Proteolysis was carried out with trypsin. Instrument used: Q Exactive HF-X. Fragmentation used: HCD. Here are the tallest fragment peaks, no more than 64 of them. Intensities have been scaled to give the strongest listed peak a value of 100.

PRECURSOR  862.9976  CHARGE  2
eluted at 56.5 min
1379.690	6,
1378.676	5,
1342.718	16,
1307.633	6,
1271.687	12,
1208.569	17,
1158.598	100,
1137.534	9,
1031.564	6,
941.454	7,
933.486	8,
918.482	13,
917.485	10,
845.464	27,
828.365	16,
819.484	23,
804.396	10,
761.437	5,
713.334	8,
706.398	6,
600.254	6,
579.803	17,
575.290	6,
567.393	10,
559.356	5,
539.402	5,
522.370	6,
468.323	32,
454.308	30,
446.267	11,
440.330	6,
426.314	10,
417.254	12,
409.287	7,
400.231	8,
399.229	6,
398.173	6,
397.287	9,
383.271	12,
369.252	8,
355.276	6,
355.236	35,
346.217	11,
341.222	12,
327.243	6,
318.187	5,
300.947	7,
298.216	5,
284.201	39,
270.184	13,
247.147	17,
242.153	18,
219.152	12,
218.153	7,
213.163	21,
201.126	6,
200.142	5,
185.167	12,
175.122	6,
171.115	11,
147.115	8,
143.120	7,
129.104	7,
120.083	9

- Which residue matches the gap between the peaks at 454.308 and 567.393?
  The gap equals 113.085 and corresponds to leucine or isoleucine (L/I), which has a residue mass of 113.084.

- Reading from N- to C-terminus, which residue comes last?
  The residue is lysine (K).

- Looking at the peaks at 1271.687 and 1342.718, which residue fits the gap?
  The two peaks differ by 71.031; this matches alanine (A), residue mass 71.037.

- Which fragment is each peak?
  y1 at 147.115, y2 at 218.153, y4 at 446.267, y5 at 559.356, y7 at 761.437, y9 at 933.486, y11 at 1158.598, y11^2+ at 579.803, y12 at 1271.687, y13 at 1342.718, b2 at 213.163, b3 at 284.201, b4 at 383.271, b5 at 454.308, b6 at 567.393, y1-18 at 129.104, y2-18 at 200.142, y2-17 at 201.126, a2 at 185.167, a4 at 355.276, a5 at 426.314, a6 at 539.402, int. AVA at 242.153, int. VAV at 270.184, int. VAVA at 341.222, int. AVAL at 355.236, int. PQGD at 398.173, int. PQGDMA at 600.254

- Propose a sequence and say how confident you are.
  {"LVAVALPQGDMALN(+0.98)IAK": 0.95}

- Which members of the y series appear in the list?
  y1, y2, y4, y5, y7, y9, y11, y12 and y13.

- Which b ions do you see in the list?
  b2, b3, b4, b5 and b6.

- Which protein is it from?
  Alcohol dehydrogenase (adhP, A0AB35G155, Leuconostoc gelidum), residues 269 to 285 (other genes whose proteins hold it: 2).